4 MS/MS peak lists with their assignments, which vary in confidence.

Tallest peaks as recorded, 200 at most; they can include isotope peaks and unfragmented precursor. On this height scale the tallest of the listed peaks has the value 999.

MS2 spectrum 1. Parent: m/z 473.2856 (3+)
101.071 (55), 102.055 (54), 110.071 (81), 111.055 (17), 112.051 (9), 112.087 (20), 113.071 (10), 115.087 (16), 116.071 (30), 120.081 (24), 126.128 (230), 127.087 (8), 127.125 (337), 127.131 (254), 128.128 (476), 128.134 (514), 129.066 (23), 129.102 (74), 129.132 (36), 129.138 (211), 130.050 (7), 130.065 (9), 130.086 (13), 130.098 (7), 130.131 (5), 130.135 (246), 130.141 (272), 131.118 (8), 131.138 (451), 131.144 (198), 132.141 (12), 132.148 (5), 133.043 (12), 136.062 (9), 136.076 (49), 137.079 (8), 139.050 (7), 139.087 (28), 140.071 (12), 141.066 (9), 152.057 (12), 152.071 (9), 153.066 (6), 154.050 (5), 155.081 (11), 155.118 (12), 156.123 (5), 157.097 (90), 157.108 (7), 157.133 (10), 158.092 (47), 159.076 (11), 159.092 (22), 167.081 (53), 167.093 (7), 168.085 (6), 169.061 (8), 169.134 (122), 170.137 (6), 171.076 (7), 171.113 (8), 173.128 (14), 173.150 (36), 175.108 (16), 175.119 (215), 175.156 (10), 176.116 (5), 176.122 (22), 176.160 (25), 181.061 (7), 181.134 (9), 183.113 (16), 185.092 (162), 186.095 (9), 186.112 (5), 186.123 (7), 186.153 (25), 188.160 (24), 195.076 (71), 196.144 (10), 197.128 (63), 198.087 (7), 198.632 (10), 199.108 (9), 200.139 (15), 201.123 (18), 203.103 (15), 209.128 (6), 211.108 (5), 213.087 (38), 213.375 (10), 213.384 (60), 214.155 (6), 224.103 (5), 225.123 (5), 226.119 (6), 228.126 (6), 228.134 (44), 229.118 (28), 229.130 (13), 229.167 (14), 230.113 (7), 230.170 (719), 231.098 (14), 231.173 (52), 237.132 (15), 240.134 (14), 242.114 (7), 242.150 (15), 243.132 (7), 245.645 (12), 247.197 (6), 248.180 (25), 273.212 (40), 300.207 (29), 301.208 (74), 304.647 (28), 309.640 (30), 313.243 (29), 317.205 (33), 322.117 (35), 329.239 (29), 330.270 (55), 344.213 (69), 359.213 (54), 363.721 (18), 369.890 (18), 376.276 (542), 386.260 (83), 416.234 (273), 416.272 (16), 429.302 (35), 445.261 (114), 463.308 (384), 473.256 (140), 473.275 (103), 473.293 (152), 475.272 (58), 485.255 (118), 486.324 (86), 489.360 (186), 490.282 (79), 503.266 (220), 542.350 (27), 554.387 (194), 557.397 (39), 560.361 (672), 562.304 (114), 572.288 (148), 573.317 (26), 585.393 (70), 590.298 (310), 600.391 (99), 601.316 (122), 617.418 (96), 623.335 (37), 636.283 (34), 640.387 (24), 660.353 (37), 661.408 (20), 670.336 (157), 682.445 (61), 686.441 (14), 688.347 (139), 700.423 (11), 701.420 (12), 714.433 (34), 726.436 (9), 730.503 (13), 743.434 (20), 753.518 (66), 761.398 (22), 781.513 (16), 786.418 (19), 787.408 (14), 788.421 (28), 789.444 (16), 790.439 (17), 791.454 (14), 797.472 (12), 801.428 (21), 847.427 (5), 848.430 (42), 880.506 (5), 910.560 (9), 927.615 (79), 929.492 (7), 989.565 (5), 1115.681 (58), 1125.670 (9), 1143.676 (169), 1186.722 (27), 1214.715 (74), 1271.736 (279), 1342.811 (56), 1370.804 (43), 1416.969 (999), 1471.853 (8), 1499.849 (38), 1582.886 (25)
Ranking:
1. (+229.16)-ENQSLQIK(+229.16) [firm]
Formula: C56[13C]8H110N14[15N]2O19 | Measured neutral mass: 1416.835 Da
Labelled peaks: 101.071 is imm(Q), 102.055 is imm(E), 126.128 is tag reporter, 127.125 is tag reporter, 127.131 is tag reporter, 128.128 is tag reporter, 128.134 is tag reporter, 129.132 is tag reporter, 129.138 is tag reporter, 130.131 is tag reporter, 130.135 is tag reporter, 130.141 is tag reporter, 131.138 is tag reporter, 131.144 is tag reporter, 132.141 is tag reporter M+1, 132.148 is tag reporter M+1, 230.170 is tag ion, 231.173 is tag ion M+1, 359.213 is b1, 376.276 is y1, 445.261 is a2, 489.360 is y2, 573.317 is a3, 600.391 is y3-NH3, 601.316 is b3, 617.418 is y3, 660.353 is a4, 670.336 is b4-H2O, 688.347 is b4, 730.503 is y4, 801.428 is b5, 929.492 is b6

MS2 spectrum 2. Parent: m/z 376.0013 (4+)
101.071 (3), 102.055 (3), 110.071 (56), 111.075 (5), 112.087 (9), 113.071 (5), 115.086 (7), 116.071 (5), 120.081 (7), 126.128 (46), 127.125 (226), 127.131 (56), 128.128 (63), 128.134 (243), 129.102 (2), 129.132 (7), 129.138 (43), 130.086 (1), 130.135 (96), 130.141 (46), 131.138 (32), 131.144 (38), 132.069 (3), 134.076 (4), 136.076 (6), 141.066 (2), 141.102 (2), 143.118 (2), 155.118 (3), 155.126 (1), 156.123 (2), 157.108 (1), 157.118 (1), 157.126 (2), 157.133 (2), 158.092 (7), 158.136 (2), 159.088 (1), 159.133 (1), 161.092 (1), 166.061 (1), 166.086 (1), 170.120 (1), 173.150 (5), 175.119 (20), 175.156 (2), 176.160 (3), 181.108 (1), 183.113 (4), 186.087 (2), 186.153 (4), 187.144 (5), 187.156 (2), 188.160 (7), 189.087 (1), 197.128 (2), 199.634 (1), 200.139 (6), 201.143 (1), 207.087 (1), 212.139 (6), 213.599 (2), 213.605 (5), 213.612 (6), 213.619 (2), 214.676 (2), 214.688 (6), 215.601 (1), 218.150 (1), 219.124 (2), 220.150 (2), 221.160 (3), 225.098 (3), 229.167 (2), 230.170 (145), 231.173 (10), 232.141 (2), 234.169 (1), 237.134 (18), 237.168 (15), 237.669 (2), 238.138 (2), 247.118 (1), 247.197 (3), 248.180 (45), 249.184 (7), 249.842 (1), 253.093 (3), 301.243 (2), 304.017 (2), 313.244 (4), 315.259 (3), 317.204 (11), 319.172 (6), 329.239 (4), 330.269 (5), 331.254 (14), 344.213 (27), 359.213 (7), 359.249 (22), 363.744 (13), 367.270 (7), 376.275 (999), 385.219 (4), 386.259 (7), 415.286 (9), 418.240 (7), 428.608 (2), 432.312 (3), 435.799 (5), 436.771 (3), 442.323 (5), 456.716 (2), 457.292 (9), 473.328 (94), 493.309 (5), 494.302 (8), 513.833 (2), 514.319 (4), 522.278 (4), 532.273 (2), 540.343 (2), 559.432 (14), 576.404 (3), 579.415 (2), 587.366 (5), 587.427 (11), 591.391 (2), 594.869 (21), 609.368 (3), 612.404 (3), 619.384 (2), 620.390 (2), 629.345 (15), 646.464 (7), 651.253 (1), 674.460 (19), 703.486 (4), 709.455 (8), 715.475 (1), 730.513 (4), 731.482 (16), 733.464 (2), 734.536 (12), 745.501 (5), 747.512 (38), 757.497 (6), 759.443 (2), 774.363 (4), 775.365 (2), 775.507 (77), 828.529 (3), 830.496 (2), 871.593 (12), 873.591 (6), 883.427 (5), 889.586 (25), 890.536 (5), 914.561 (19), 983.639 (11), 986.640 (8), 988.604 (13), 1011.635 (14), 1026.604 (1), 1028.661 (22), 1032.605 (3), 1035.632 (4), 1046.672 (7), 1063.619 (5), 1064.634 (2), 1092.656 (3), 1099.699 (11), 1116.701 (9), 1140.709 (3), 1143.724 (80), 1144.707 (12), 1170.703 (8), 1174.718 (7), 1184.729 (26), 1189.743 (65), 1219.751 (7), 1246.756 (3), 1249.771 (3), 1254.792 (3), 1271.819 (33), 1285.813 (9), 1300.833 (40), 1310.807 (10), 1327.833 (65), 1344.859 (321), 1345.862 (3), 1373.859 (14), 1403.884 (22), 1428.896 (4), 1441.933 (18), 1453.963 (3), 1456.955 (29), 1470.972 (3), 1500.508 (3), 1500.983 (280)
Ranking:
1. (+229.16)-K(+229.16)SPTRPK(+229.16) [fair]
2. (+229.16)-K(+229.16)AVRDPK(+229.16) [speculative]
Another sequence also explains some of the peaks.
Measured neutral mass: 1499.976 Da
Labelled peaks (top candidate): 112.087 is imm(R-NH3), 126.128 is tag reporter, 127.125 is tag reporter, 127.131 is tag reporter, 128.128 is tag reporter, 128.134 is tag reporter, 129.132 is tag reporter, 129.138 is tag reporter, 130.135 is tag reporter, 130.141 is tag reporter, 131.138 is tag reporter, 131.144 is tag reporter, 230.170 is tag ion, 231.173 is tag ion M+1, 237.168 is y2++, 237.669 is y2++ M+1, 359.249 is y1-NH3, 386.259 is b3++, 473.328 is y2, 559.432 is a1, 587.427 is b1, 612.404 is y3-NH3, 646.464 is a2, 674.460 is b2, 914.561 is y6, 1011.635 is b5-NH3, 1028.661 is b5, 1500.983 is precursor

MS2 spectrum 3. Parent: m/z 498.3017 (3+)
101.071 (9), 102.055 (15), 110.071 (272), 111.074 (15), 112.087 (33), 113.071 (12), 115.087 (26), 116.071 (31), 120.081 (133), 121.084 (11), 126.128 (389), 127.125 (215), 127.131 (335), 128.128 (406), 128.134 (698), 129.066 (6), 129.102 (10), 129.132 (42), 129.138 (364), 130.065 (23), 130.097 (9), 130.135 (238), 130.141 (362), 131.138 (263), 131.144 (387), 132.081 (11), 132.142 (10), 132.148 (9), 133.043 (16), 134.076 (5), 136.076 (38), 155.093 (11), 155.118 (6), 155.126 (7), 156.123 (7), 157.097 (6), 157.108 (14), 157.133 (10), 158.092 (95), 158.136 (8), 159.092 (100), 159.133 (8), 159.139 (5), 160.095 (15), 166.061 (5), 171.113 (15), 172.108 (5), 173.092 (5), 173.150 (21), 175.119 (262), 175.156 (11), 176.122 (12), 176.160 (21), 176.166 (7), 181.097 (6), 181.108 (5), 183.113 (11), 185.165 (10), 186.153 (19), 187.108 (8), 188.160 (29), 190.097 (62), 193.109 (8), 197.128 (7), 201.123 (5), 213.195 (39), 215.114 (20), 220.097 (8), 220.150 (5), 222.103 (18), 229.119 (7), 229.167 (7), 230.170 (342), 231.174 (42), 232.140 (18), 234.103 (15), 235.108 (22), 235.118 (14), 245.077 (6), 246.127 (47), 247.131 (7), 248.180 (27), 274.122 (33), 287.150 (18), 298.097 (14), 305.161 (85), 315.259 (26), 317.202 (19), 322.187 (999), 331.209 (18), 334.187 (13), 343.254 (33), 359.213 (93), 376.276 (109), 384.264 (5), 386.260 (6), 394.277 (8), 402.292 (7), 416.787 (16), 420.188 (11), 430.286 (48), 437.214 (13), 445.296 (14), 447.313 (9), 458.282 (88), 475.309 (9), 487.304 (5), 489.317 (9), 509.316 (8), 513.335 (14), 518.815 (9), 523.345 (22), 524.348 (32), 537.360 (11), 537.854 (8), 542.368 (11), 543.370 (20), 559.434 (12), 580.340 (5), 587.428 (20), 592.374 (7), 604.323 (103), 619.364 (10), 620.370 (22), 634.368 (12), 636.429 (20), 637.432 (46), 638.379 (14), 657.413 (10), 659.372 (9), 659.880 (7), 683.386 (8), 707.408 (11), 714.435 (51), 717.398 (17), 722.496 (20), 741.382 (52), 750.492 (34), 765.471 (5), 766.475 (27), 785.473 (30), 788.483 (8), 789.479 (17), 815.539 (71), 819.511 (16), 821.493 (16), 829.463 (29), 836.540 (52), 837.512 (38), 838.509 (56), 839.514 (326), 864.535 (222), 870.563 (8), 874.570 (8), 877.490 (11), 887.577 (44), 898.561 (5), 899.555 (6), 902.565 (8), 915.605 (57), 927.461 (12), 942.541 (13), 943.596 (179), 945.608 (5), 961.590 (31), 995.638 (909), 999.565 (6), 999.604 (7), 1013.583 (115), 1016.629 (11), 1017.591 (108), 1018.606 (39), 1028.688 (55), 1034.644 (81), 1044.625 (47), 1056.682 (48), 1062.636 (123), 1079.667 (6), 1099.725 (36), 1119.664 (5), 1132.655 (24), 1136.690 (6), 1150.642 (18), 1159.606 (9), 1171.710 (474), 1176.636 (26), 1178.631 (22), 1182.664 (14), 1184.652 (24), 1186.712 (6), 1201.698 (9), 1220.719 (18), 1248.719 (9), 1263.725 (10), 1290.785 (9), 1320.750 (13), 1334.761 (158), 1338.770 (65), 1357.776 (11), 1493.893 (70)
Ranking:
1. (+229.16)-IDK(+229.16)QIDFR [firm]
Formula: C62[13C]8H115N15[15N]2O18 | Measured neutral mass: 1491.883 Da
Labelled peaks: 101.071 is imm(Q), 112.087 is imm(R-NH3), 120.081 is imm(F), 121.084 is imm(F) M+1, 126.128 is tag reporter, 127.125 is tag reporter, 127.131 is tag reporter, 128.128 is tag reporter, 128.134 is tag reporter, 129.132 is tag reporter, 129.138 is tag reporter, 130.135 is tag reporter, 130.141 is tag reporter, 131.138 is tag reporter, 131.144 is tag reporter, 132.142 is tag reporter M+1, 132.148 is tag reporter M+1, 157.108 is y1-H2O, 158.092 is y1-NH3, 175.119 is y1, 176.122 is y1 M+1, 230.170 is tag ion, 231.174 is tag ion M+1, 305.161 is y2-NH3, 315.259 is a1, 322.187 is y2, 343.254 is b1, 420.188 is y3-NH3, 430.286 is a2, 437.214 is y3, 458.282 is b2, 714.435 is int(DK(+229.16)QI), 815.539 is b3, 915.605 is a4, 943.596 is b4, 1028.688 is a5, 1056.682 is b5, 1150.642 is y7, 1171.710 is b6

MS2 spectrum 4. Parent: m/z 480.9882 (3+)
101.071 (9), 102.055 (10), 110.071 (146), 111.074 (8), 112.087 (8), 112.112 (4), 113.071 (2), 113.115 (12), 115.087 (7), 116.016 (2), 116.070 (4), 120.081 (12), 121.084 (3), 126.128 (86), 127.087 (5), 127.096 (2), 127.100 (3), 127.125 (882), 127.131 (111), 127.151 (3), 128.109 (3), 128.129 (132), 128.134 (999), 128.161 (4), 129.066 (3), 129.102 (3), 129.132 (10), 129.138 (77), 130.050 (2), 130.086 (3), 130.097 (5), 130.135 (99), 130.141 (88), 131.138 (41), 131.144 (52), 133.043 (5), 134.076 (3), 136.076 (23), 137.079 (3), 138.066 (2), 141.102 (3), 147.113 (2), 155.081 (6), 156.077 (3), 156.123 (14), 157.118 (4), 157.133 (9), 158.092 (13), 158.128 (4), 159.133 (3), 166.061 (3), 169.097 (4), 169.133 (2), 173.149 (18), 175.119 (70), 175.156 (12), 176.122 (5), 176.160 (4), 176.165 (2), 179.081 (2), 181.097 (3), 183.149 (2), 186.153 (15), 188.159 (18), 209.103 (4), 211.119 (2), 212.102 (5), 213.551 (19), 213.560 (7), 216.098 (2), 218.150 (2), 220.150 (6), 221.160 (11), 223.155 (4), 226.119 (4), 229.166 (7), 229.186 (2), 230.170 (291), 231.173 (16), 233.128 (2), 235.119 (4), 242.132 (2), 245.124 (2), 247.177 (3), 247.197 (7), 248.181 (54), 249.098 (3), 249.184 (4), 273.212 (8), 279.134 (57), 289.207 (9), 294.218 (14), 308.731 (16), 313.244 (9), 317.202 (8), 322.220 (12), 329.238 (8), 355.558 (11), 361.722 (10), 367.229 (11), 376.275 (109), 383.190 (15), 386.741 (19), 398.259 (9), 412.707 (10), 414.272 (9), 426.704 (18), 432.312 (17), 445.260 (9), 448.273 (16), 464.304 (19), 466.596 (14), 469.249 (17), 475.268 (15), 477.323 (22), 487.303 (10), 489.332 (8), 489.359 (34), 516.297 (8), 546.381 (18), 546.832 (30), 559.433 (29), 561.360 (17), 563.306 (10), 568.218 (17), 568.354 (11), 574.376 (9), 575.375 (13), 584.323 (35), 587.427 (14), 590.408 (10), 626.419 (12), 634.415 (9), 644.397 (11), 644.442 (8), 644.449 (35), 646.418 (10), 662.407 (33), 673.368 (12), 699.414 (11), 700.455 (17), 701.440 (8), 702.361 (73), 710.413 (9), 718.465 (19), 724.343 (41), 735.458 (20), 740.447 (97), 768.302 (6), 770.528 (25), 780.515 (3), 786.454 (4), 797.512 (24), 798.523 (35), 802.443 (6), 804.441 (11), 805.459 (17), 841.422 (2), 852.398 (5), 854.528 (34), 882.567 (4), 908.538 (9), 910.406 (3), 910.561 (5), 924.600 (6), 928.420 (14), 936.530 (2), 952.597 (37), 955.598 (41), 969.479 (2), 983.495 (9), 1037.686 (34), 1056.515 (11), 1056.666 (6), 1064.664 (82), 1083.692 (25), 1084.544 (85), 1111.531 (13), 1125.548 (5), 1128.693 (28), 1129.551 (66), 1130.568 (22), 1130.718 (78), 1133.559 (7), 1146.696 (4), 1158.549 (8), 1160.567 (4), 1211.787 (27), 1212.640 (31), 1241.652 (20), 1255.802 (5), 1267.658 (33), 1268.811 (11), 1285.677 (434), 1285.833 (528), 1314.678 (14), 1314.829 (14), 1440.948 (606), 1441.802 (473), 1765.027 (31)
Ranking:
1. (+229.16)-GK(+229.16)PGPLGK(+229.16) [tentative]
2. (+229.16)-K(+229.16)GPGPLGK(+229.16) [speculative]
3. (+229.16)-GK(+229.16)PGPGLK(+229.16) [speculative]
Two adjacent residues could be the other way round.
Measured neutral mass: 1439.943 Da
Labelled peaks (top candidate): 126.128 is tag reporter, 127.125 is tag reporter, 127.131 is tag reporter, 128.129 is tag reporter, 128.134 is tag reporter, 129.132 is tag reporter, 129.138 is tag reporter, 130.135 is tag reporter, 130.141 is tag reporter, 131.138 is tag reporter, 131.144 is tag reporter, 230.170 is tag ion, 231.173 is tag ion M+1, 322.220 is y4++, 376.275 is y1, 546.381 is y3, 644.449 is b2, 700.455 is y5, 770.528 is a4, 780.515 is b4-H2O, 797.512 is y6, 798.523 is b4, 1440.948 is precursor

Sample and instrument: The sample derives from Homo sapiens. Pilot study mapping proteome and phosphoproteome changes in Barrett's esophagus lesions versus paired adjacent normal squamous tissue and biopsies from non-Barrett's patients. Two cohorts of ten biopsies each (discovery, deeply fractionated; validation, shallow) were TMT-multiplexed, with phosphopeptide enrichment. Proteolysis was carried out with trypsin. These spectra were measured on Q Exactive HF-X. Where isotope peaks gave a fragment's charge, it was converted to its singly charged m/z.